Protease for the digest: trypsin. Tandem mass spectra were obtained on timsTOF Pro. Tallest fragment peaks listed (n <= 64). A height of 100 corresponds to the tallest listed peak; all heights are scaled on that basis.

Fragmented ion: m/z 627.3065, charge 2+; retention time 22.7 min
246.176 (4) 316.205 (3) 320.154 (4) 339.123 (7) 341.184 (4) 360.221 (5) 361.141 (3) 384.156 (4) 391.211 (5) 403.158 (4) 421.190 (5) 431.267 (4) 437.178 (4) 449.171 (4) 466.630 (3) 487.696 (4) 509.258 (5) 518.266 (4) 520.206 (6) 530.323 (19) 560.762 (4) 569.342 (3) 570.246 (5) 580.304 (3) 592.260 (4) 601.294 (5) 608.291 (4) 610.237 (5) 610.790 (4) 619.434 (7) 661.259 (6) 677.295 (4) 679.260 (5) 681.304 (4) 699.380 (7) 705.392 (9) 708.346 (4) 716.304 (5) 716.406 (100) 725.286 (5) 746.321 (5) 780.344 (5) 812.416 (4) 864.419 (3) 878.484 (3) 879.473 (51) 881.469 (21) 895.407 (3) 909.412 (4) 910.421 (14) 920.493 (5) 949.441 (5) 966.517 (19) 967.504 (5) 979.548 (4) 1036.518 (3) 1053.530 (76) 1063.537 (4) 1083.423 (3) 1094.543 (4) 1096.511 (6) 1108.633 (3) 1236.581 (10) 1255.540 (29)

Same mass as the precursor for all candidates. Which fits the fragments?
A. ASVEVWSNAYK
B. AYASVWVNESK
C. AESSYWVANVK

Which one? C, AESSYWVANVK.

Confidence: 0.99
Peak assignments: y3 = 360.221 | y4 = 431.267 | int SYW = 437.178 | y9-H2O++ = 518.266 | b5-H2O = 520.206 | y5 = 530.323 | y6-NH3 = 699.380 | y6 = 716.406 | y7 = 879.473 | y8 = 966.517 | y9-NH3 = 1036.518 | y9 = 1053.530